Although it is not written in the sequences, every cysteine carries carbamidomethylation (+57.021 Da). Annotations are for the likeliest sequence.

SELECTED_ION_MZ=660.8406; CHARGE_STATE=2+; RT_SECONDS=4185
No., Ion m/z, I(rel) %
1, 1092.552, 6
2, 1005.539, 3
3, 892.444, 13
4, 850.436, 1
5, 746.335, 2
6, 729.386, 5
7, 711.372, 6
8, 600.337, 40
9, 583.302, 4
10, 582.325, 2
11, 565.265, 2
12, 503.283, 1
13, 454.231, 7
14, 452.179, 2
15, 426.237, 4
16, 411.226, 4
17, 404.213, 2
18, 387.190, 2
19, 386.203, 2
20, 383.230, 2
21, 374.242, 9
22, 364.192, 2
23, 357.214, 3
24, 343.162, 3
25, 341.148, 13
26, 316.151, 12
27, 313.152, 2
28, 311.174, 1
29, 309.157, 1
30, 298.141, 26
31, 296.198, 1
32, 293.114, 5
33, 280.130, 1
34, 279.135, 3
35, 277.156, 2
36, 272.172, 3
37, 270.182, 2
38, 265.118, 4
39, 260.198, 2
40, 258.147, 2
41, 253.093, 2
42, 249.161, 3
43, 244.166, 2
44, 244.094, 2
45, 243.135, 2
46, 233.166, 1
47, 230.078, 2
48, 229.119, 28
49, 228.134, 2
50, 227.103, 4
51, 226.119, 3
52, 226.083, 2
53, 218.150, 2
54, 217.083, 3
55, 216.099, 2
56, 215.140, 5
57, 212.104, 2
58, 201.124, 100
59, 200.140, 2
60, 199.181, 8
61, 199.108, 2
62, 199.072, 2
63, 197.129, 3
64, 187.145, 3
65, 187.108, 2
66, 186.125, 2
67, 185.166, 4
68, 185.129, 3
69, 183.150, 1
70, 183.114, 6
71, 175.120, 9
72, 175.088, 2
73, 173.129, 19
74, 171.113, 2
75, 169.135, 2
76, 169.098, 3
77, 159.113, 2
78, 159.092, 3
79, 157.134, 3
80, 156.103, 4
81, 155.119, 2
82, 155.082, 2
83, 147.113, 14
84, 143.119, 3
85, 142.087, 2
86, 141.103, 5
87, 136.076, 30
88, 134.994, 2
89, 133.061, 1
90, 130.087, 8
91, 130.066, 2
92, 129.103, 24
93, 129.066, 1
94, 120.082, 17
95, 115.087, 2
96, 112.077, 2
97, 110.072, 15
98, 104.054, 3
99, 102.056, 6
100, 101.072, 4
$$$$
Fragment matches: imm(E) 102.056, y1-H2O 129.103, y1-NH3 130.087, imm(Y) 136.076, y1 147.113, int EP-CO 199.108, int NL-CO 200.140, a2 201.124, int EN-CO 216.099, int EN-H2O 226.083, int EP 227.103, int NL 228.134, b2 229.119, int EN 244.094, int LY-CO 249.161, y2 260.198, int YE-CO 265.118, int LY 277.156, int YE 293.114, b3-H2O 298.141, b3 316.151, int PEN 341.148, y3-NH3 357.214, y3 374.242, b4-H2O 411.226, int PENL 454.231, y4 503.283, y5-H2O 582.325, y5 600.337, y6-H2O 711.372, y6 729.386, y7 892.444, y9 1092.552
Plausible peptides:
* DISLYEPENLK [0.99]
Modifications: none
Molecular formula: C59H93N13O21
Calculated monoisotopic mass: 1319.6609 Da
Error: +4.4 ppm
Matched intensity: 64%
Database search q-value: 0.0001
From protein: Bifunctional purine biosynthesis protein PurH (purH, Q1Q2A3)
Residues the ladder does not order: D1-I2

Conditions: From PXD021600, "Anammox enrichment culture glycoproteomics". The study's record names Candidatus Kuenenia stuttgartensis and Candidatus Brocadia sapporoensis. Sample details: material: enrichment culture biomass. Digestion of the proteins employed trypsin. Acquisition details: instrument Q Exactive, fragmentation HCD.